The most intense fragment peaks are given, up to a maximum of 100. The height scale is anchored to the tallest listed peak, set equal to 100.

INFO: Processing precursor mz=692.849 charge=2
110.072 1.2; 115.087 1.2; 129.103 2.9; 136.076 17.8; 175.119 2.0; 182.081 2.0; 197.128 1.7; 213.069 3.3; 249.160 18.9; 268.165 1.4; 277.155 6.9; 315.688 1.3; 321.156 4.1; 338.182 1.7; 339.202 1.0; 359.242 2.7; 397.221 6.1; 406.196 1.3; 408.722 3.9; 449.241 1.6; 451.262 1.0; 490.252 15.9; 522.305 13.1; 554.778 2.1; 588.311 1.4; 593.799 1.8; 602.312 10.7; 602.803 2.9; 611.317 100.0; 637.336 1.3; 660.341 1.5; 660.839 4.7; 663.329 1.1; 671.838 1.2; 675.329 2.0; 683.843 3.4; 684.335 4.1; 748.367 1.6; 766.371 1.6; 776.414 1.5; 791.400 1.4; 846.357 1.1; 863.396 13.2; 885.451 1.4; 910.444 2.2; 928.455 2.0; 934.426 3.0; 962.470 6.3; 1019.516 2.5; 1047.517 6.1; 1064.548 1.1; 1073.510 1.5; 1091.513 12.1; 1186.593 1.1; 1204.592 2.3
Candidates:
1) YLEGERDAIRY (99%)
Monoisotopic mass: 1383.6783 Da
Cleavages seen: 9 of 10
Source protein: E3 ubiquitin-protein ligase UBR2 (UBR2, Q8IWV8)
Protein positions: 1583-1593
Labelled peaks: 136.08 is imm. Y, 182.08 is y1+, 249.16 is a2+, 277.16 is b2+, 321.16 is y2-NH3+, 338.18 is y2+, 397.22 is y6++, 406.20 is b3+, 451.26 is y3+, 490.25 is y8++, 522.31 is y4+, 554.78 is y9++, 593.80 is b10-NH3++, 602.31 is b10++, 602.80 is y10-NH3++, 611.32 is y10++, 637.34 is y5+, 683.84 is p-H2O++, 684.34 is p-NH3++, 748.37 is b6+, 776.41 is y6-NH3+, 846.36 is b7-NH3+, 863.40 is b7+, 934.43 is b8+, 962.47 is y8-NH3+, 1019.52 is a9+, 1047.52 is b9+, 1091.51 is y9-NH3+, 1186.59 is b10-NH3+, 1204.59 is y10-NH3+

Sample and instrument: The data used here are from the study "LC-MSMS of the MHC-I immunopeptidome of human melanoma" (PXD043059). Sample species: Homo sapiens. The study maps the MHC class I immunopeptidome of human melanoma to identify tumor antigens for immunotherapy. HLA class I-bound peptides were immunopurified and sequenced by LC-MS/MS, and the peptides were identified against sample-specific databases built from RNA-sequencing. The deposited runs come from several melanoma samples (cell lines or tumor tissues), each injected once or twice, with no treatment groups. The sample: extract: MHC class I immunoprecipitated peptides. Enzyme: none (no digestion step). The instrument in this experiment was orbitrap.